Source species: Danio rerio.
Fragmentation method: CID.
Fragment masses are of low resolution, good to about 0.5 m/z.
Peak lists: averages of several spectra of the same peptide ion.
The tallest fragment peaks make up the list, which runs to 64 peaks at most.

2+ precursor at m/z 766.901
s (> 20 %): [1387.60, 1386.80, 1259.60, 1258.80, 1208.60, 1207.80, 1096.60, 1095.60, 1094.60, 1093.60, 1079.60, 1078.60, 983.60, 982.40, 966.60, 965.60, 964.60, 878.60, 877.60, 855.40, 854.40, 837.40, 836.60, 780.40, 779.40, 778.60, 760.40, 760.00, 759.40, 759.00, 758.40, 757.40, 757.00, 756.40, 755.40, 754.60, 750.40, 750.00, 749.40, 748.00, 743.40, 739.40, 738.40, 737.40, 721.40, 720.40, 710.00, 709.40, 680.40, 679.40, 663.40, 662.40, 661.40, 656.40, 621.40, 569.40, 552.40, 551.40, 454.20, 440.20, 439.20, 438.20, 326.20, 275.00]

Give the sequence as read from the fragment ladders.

Precursor at m/z 766.901 and 2+, hence neutral mass 1531.787 Da.

In the y series, reading runs from the C-terminus and begins at water plus a proton (19.018):
y(n) 438.20: +419.18 = residues left unassigned
y(n) 551.40: +113.20 = L/I
y(n) 679.40: +128.00 = K/Q
y(n) 778.60: +99.20 = V
y(n) 877.60: +99.00 = V
y(n) 964.60: +87.00 = S
y(n) 1093.60: +129.00 = E
y(n) 1207.80: +114.20 = N
Taking the last y ion from MH+ leaves 324.99 = residues left unassigned

b ladder, starting at 1.007 for a proton, read from the N-terminus:
b(n) 326.20: +325.19 = residues left unassigned
b(n) 569.40: +243.20 = maybe D + K/Q, or E + N, or G + W, or R + S; order not shown
b(n) 656.40: +87.00 = S
b(n) 755.40: +99.00 = V
b(n) 854.40: +99.00 = V
b(n) 982.40: +128.00 = K/Q
b(n) 1095.60: +113.20 = L/I
b(n) 1258.80: +163.20 = Y
b(n) 1386.80: +128.00 = K/Q
MH+ less water exceeds the last b ion by 127.98, corresponding to K/Q

What the steps support is (325.19 Da)NESVV(K/Q)LY(K/Q)(K/Q); they leave the rest open. Leu and Ile weigh the same, so both are written L.

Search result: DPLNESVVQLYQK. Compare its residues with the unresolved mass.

325.19 = DPL (calculated 325.164)
Calculated mass 1531.788 Da; observed 1531.787 Da.

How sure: 0.99
Fragment ions:
mz,ion
438.20,y3
551.40,y4
679.40,y5
778.60,y6
877.60,y7
964.60,y8
1093.60,y9
1207.80,y10
709.40,y12²⁺
326.20,b3
569.40,b5
656.40,b6
755.40,b7
854.40,b8
982.40,b9
1095.60,b10
1258.80,b11
1386.80,b12
661.40,y5-H2O
737.40,b7-H2O
837.40,b8-NH3
1078.60,b10-NH3
439.20,y3 isotope
680.40,y5 isotope
779.40,y6 isotope
855.40,b8 isotope
965.60,y8 isotope
983.60,b9 isotope
1079.60,b10-NH3 isotope
1094.60,y9 isotope
1096.60,b10 isotope